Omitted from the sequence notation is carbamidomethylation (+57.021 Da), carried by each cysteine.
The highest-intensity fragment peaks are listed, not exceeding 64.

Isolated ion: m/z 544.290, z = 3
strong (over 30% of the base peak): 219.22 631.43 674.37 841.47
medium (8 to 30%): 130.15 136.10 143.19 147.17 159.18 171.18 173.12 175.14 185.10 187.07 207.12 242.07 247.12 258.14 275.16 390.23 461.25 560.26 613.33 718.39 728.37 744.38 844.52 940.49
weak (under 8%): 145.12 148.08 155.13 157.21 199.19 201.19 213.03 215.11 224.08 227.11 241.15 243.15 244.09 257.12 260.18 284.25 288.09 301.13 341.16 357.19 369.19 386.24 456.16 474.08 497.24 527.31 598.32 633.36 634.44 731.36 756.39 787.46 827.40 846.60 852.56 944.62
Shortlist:
* ATSVGEAASLLAVADQK (confidence 0.99)
Mods: none
Calculated monoisotopic mass: 1629.8574 Da
Cleavages seen: 10 of 16
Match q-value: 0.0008
From protein: Uncharacterized protein (AB1Y20_012707, A0AB34ILC9)
Residues: 614-630
Taxon: Prymnesium parvum
Observed mass: 1629.848 Da
Order taken from the database: A1-T2, V4-A8, S9-L10
Fragment annotation:
y1-17: 130.15
a2: 145.12
y1: 147.17
b2-18: 155.13
b2: 173.12
b3-18: 242.07
y2-17: 258.14
b3: 260.18
y2: 275.16
b4-18: 341.16
y3: 390.23
y4: 461.25
y5: 560.26
b7-18: 598.32
y6-18: 613.33
y6: 631.43
y7: 744.38
b9-18: 756.39
y9: 944.62

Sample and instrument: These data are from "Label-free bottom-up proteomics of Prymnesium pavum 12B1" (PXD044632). The sample is from Prymnesium parvum. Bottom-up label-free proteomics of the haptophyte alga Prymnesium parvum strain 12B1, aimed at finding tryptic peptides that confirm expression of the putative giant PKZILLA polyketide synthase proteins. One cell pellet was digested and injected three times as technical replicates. The sample: strain: 12B1; material: lyophilized cell pellet; extract: tryptic peptides (urea/SDS lysate). Peptides were generated by digestion with trypsin. MS instrument: Orbitrap Fusion | fragmentation: HCD. Low-resolution MS/MS; allow 0.5 m/z on fragment masses.